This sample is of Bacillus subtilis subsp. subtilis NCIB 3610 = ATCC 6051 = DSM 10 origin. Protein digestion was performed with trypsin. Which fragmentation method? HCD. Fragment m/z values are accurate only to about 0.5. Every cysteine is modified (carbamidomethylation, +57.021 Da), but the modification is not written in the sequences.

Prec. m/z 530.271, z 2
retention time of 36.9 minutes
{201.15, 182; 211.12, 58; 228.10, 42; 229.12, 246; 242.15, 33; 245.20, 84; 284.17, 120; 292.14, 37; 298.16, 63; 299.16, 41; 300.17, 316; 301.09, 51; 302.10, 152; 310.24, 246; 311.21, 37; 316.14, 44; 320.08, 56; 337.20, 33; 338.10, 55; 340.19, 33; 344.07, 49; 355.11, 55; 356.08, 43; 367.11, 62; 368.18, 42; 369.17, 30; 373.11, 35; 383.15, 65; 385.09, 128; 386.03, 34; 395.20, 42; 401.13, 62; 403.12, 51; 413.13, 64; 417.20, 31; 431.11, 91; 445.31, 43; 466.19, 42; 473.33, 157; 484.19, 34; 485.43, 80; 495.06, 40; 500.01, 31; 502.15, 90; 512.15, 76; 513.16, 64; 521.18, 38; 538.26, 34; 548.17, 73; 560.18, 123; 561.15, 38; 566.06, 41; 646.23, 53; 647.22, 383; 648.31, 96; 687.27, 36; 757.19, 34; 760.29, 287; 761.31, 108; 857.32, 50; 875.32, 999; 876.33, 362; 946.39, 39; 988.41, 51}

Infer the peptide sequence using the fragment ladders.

The precursor appears at m/z 530.271 with charge 2+; its neutral mass is 1058.527 Da.

y ions read from the C-terminal end; the starting point is water plus a proton (19.018):
y2 310.24: +291.22 = possibly C(+57.02) + M, or K/Q + Y (order not shown)
y3 473.33: +163.09 = Y
y4 560.18: +86.85 = S
y5 647.22: +87.04 = S
y6 760.29: +113.07 = L/I
y7 875.32: +115.03 = D
y8 988.41: +113.09 = L/I
Gap from the last y ion to MH+: 71.12 = A

b ladder, starting at 1.007 for a proton, read from the N-terminus:
b(n) 300.17: +299.16 = possibly L/I + W (order not shown)
b(n) 413.13: +112.96 = L/I

Partial sequence: ALDLSSY{291.22}. Mass does not tell L from I, so L stands for either.

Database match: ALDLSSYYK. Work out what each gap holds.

291.22 = YK (calculated 291.158)
Its calculated mass is 1058.528 Da, and the precursor gives 1058.527.

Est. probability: 99%
Peaks accounted for:
- 292.14: y2-H2O
- 300.17: b3
- 310.24: y2
- 395.20: b4-H2O
- 413.13: b4
- 473.33: y3
- 560.18: y4
- 561.15: y4 M+1
- 647.22: y5
- 648.31: y5 M+1
- 760.29: y6
- 761.31: y6 M+1
- 857.32: y7-H2O
- 875.32: y7
- 876.33: y7 M+1
- 988.41: y8